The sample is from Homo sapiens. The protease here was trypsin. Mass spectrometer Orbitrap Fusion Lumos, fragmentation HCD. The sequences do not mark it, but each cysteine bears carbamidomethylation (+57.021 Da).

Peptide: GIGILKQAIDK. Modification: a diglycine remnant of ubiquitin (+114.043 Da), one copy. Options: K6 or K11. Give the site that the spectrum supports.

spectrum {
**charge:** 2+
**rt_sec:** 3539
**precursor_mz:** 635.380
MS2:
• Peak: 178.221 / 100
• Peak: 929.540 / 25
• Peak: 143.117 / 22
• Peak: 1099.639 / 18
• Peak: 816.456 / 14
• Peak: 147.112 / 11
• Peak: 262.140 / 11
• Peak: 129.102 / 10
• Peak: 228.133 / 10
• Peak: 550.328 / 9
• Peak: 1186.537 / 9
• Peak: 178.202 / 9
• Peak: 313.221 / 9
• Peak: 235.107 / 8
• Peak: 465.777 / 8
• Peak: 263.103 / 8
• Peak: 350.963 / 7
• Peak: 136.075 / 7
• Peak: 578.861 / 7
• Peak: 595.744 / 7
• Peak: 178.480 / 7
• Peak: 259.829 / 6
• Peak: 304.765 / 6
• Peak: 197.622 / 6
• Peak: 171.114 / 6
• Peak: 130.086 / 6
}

Localization to K6 is in line with y(1) at 147.112 and y(2) at 262.140; localization to K11 is not. The modified site is K6, giving GIGILK[GG]QAIDK.

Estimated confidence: 99%
Labelled peaks: 129.102 y(1)-18, 130.086 y(1)-17, 143.117 a(2), 147.112 y(1), 171.114 b(2), 228.133 b(3), 262.140 y(2), 550.328 y(9)(2+), 816.456 y(6), 929.540 y(7), 1099.639 y(9)